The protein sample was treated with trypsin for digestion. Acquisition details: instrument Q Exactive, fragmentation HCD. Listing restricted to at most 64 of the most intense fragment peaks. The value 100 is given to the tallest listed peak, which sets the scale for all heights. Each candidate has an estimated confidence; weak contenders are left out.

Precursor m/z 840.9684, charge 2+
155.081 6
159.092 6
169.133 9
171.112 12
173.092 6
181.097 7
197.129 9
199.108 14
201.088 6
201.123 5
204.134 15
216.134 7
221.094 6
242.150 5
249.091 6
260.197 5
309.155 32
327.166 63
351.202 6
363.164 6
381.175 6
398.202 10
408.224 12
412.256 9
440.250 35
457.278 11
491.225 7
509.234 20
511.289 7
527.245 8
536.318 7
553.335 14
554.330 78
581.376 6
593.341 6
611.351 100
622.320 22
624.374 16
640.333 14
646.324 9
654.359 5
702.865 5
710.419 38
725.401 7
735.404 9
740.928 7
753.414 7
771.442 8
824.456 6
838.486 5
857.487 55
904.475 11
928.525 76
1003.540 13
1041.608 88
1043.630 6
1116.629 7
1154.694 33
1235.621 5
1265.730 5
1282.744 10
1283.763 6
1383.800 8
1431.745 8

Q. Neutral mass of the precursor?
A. In daltons, 1679.922, from (m/z − 1.00728) × 2.

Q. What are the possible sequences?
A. EAPTQILAFVGPPGVGK (99%)

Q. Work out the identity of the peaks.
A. 155.08 -> internal-GP, 171.11 -> internal-PT-CO, 173.09 -> a2, 181.10 -> internal-PT-H2O, 199.11 -> internal-PT, 201.09 -> b2, 204.13 -> y2, 242.15 -> internal-QI, 309.16 -> internal-GPPG, 327.17 -> internal-PTQ, 351.20 -> internal-VGPP, 381.18 -> b4-H2O, 398.20 -> internal-APTQ, 408.22 -> internal-PPGVG, 440.25 -> y5-NH3, 457.28 -> y5, 509.23 -> b5-H2O, 527.25 -> b5, 553.34 -> internal-PTQIL, 554.33 -> y6, 611.35 -> y7, 622.32 -> b6-H2O, 624.37 -> internal-PTQILA, 640.33 -> b6, 710.42 -> y8, 735.40 -> b7-H2O, 740.93 -> y15++, 753.41 -> b7, 824.46 -> b8, 857.49 -> y9, 928.53 -> y10, 1041.61 -> y11, 1154.69 -> y12, 1265.73 -> y13-NH3, 1282.74 -> y13, 1383.80 -> y14

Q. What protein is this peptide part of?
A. Lon protease (lon, O66605), residues 360 to 376.